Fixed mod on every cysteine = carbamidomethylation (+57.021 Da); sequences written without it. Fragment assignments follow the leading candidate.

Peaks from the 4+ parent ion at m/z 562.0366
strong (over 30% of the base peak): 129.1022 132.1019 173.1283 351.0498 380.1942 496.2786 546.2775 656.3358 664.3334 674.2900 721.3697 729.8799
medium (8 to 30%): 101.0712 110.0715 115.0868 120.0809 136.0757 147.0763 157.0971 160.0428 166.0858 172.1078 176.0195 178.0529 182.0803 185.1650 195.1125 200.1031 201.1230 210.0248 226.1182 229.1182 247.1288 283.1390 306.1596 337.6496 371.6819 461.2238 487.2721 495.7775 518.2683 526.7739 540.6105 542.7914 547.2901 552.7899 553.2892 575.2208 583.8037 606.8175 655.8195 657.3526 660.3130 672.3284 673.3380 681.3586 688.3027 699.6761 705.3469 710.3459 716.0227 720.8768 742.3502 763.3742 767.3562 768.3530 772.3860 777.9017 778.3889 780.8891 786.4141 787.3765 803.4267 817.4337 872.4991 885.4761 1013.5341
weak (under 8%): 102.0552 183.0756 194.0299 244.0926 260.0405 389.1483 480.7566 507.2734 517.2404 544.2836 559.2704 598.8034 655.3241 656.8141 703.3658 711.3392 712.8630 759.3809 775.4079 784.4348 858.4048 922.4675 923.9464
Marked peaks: {"y1 +L": 132.1019, "y2 +D": 247.1288, "y7": 803.4267, "y12++": 681.3586, "y13++ +P": 729.8799, "y16++ +CDL": 923.9464, "y19+++ +GNK": 716.0227, "b2 +VG": 157.0971, "b5 +NKC": 559.2704, "b6 +D": 674.2900, "b6++": 337.6496, "b7 +L": 787.3765, "b14++": 772.3860, "b19+++": 705.3469, "y2-H2O": 229.1182, "y13-H2O++": 720.8768, "y13-NH3++": 721.3697, "y14-NH3++": 777.9017, "b14-H2O++": 763.3742, "a2": 129.1022, "a7": 759.3809, "int(CDL)": 389.1483, "int(KCDL)": 517.2404, "int(PSRTVD)": 656.3358, "immonium Q": 101.0712}
Peptide matches:
1. VGNKCDLPSRTVDTKQAQDL	0.99
PTMs: only the fixed ones | Calculated monoisotopic mass: 2244.1168 Da | Explained intensity: 35% | Bond coverage: 11 of 19 | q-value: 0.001 | Source protein: GTPase KRas (KRAS, P01116) | Protein positions: 114-133

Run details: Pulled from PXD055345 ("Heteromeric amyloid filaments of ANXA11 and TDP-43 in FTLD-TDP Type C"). Organism of origin: Homo sapiens. Digestion was done with chymotrypsin. The measurements used Q Exactive Plus as the mass spectrometer and HCD for fragmentation.